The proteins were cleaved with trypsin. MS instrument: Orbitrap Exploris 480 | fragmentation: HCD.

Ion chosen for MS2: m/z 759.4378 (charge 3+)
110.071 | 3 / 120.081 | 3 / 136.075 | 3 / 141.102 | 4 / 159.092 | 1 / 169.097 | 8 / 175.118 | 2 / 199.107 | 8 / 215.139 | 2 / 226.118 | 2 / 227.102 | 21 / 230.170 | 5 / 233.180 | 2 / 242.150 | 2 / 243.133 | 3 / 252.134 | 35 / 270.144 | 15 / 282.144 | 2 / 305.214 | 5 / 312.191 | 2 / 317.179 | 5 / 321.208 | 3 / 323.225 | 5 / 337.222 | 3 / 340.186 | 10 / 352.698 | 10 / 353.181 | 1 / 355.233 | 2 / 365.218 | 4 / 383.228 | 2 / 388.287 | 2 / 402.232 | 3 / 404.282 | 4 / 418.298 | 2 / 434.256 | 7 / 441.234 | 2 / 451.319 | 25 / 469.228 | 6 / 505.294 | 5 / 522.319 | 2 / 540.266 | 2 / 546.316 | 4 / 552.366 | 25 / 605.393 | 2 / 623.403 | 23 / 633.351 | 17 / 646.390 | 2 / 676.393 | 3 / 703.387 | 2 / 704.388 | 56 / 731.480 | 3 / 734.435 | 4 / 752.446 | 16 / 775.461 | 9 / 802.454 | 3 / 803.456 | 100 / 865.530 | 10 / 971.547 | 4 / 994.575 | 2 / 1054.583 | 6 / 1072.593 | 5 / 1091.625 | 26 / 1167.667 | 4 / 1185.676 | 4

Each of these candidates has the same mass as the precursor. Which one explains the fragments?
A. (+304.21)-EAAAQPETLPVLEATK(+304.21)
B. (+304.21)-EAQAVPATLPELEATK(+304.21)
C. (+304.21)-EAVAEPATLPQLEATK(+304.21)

Select B ((+304.21)-EAQAVPATLPELEATK(+304.21)). Totals of matched b and y ions: 7 for A, 16 for B and 7 for C.

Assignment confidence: 99%
Interpreted peaks: 451.319 y1 | 552.366 y2 | 623.403 y3 | 752.446 y4 | 865.530 y5 | 994.575 y6 | 1091.625 y7 | 546.316 y7++ | 434.256 b1 | 505.294 b2 | 633.351 b3 | 704.388 b4 | 803.456 b5 | 971.547 b7 | 1072.593 b8 | 1185.676 b9 | 605.393 y3-H2O | 734.435 y4-H2O | 1054.583 b8-H2O | 1167.667 b9-H2O | 676.393 a4 | 775.461 a5 | 141.102 PA-CO internal | 169.097 PA internal | 199.107 PE-CO internal | 215.139 TL internal | 227.102 PE internal | 243.133 EL internal | 252.134 PAT-H2O internal | 270.144 PAT internal | 312.191 TLP internal | 340.186 LPE internal | 383.228 PATL internal | 441.234 TLPE internal | 469.228 PELE internal | 540.266 PELEA internal | 305.214 intact tag